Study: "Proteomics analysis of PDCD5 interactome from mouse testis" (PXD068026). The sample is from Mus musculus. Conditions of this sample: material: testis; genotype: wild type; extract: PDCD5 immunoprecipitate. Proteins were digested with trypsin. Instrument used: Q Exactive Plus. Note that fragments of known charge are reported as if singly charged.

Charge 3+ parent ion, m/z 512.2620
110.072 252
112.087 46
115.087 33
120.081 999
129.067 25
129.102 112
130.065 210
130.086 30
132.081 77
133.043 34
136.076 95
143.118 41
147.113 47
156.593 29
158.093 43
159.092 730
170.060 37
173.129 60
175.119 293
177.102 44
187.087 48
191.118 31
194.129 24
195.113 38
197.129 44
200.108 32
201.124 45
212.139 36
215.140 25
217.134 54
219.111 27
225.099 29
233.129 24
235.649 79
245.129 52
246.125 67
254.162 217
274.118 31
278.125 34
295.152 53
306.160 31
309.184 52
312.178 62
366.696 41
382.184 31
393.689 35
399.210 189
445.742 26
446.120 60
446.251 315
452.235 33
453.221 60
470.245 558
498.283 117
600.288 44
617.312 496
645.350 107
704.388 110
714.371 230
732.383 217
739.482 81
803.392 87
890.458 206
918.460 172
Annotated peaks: 175.12 = y1 +R, 312.18 = y2 +H, 156.59 = y2^2+, 399.21 = y3 +S, 200.11 = y3^2+, 470.25 = y4 +A, 617.31 = y5 +F, 803.39 = y6 +W, 254.16 = b2 +PR, 498.28 = b4 +PF, 645.35 = b5 +F, 732.38 = b6 +S, 366.70 = b6^2+, 918.46 = b7 +W, 158.09 = y1-NH3, 295.15 = y2-NH3, 382.18 = y3-NH3, 452.24 = y4-H2O, 453.22 = y4-NH3, 600.29 = y5-NH3, 393.69 = y6-NH3^2+, 714.37 = b6-H2O, 704.39 = a6, 191.12 = int. FA-CO, 217.13 = int. PF-CO, 219.11 = int. FA, 225.10 = int. SH, 245.13 = int. PF, 246.13 = int. SW-CO, 274.12 = int. SW, 110.07 = immonium H, 112.09 = immonium R-NH3, 120.08 = immonium F, 159.09 = immonium W
Sequences that fit: {"PRPFFSWFASHR": "99%"}
Molecular formula: C75H99N21O15; Calculated monoisotopic mass: 1533.7630 Da; Error: +0.8 ppm; Intensity explained: 73%; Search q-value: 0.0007; Protein: F-box/WD repeat-containing protein 5 (Fbxw5, Q9QXW2); Protein positions: 561-572; Residues whose order the peaks leave open: P1-R2, P3-F4